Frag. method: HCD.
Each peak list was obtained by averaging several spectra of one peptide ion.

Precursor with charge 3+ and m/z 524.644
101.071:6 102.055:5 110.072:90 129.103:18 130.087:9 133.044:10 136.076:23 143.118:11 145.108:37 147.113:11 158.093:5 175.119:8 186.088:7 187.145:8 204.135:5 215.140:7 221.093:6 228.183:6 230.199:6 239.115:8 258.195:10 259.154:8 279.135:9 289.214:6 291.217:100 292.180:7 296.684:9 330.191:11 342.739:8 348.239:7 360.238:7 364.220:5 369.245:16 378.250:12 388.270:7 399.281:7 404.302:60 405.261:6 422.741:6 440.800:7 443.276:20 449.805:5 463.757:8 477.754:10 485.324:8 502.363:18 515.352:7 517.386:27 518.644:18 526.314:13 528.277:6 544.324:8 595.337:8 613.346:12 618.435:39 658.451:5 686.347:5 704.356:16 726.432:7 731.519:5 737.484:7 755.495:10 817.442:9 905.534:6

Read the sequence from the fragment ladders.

Neutral precursor mass: 1570.910 Da, from m/z 524.644 at charge 3+.

Here is the y series, read from the C-terminus and starting from water plus a proton (19.018):
y1 291.217: +272.199 = K(+144.10)
y2 404.302: +113.085 = L/I
y3 517.386: +113.084 = L/I
y4 618.435: +101.049 = T
y5 755.495: +137.060 = H
End of the y ladder to MH+: 816.42 = residues not identified by this step

The b series is read from the N-terminus and starts from a proton (1.007):
b1 259.154: +258.147 = N with the terminal +144.10
b2 330.191: +71.037 = A
b3 443.276: +113.085 = L/I
b4 544.324: +101.048 = T
b ion 704.356: +160.032 = a gap, perhaps C + G
b ion 817.442: +113.086 = L/I

So far the sequence reads [+144.1021]-NALT<160.032>LHTLLK[+144.1021], with masses in place of the unread parts. L stands for leucine or isoleucine, which have the same mass.

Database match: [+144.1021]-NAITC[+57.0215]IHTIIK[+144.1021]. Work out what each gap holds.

160.032 = C[+57.0215] (calculated 160.031)
Calculated mass 1570.911 Da; observed 1570.910 Da.

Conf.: 99%
Interpreted peaks:
* 110.072 = H immonium
* 133.044 = C(cam) immonium
* 145.108 = cleaved tag
* 187.145 = IT-CO internal
* 215.140 = IT internal
* 239.115 = HT internal
* 259.154 = b1
* 291.217 = y1
* 330.191 = b2
* 369.245 = y5-H2O^2
* 378.250 = y5^2
* 404.302 = y2
* 443.276 = b3
* 477.754 = b7^2
* 517.386 = y3
* 518.644 = precursor-H2O^3
* 526.314 = b4-H2O
* 528.277 = b8^2
* 544.324 = b4
* 618.435 = y4
* 686.347 = b5-H2O
* 704.356 = b5
* 737.484 = y5-H2O
* 755.495 = y5
* 817.442 = b6